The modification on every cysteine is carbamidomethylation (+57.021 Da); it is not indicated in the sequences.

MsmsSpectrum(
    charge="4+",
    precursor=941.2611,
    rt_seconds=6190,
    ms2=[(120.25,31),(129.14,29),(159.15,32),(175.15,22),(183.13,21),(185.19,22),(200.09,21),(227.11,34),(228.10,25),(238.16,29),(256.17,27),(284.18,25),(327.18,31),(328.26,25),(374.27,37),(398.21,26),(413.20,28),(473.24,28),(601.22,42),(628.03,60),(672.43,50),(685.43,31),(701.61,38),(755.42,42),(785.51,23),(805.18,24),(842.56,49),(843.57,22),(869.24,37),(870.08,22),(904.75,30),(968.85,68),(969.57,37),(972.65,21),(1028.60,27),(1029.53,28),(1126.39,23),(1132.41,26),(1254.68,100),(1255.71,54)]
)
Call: KISDLLKEPLWSVVQAQPSAAVFPEGEGLAQVQAR
Confidence: probable
Competing matches: none found
Formula: C170H273N45O51 | Monoisotopic mass: 3761.0152 Da | Precursor mass error: +0.0 ppm | Matched intensity: 57% | Bond coverage: 13 of 34 | Stretches of unproven order: K1-V14, Q15-A16, P18-V22, P24-E25, G26-E27, Q33-A34
Annotation: 120.25 = immonium F; 159.15 = immonium W; 175.15 = y1; 374.27 = y3; 473.24 = y4; 601.22 = y5; 628.03 = y12++; 672.43 = y6; 701.61 = y13++; 785.51 = y7; 805.18 = b14++; 842.56 = y8; 843.57 = y8 13C; 869.24 = b15++ or b24+++; 904.75 = b16++; 968.85 = b17++; 1028.60 = y10; 1254.68 = y12; 1255.71 = y12 13C

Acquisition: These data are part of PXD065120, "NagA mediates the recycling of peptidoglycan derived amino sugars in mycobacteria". This sample is of Mycolicibacterium smegmatis origin. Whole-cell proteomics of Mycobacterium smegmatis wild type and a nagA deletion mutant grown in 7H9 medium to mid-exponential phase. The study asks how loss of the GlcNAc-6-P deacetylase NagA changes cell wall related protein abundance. Sample conditions: material: whole cells; medium: Middlebrook 7H9; time: mid-exponential phase (OD600 0.8); genotype: nagA deletion mutant. Digestion was done with trypsin. Acquired on Orbitrap Fusion. Fragment masses are of low resolution, good to about 0.5 m/z.